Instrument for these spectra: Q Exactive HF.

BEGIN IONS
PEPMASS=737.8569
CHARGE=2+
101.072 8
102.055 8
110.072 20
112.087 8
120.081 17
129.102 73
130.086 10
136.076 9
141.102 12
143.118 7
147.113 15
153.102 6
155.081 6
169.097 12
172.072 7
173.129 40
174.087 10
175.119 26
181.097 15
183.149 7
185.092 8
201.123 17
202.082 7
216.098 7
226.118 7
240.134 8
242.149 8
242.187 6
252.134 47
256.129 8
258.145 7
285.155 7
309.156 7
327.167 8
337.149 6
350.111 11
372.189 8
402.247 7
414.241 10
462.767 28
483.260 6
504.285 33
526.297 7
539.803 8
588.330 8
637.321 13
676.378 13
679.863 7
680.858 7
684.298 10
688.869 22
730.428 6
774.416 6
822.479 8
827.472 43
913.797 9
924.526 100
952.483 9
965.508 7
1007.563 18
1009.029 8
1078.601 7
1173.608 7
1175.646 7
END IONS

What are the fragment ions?
y1 +R (175.119), y3 +NL (402.247), y6 +NTL (730.428), y7 +P (827.472), y7^2+ (414.241), y8 +P (924.526), y8^2+ (462.767), y11^2+ +PAT(ph) (637.321), b2 +NS (202.082), y9-98 (1007.563), y9-98^2+ (504.285), y10-98 (1078.601), y10-98^2+ (539.803), y11-98 (1175.646), y11-98^2+ (588.330), a2 (174.087), precursor-98^2+ (688.869), SPA internal (256.129), PPN internal (309.156), PAT(ph) internal (350.111), imm(R-17) (112.087)

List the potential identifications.
NSPAT(ph)PPNTLNLR
Match probability: 0.99
Other possibilities: -

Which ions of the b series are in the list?
b2.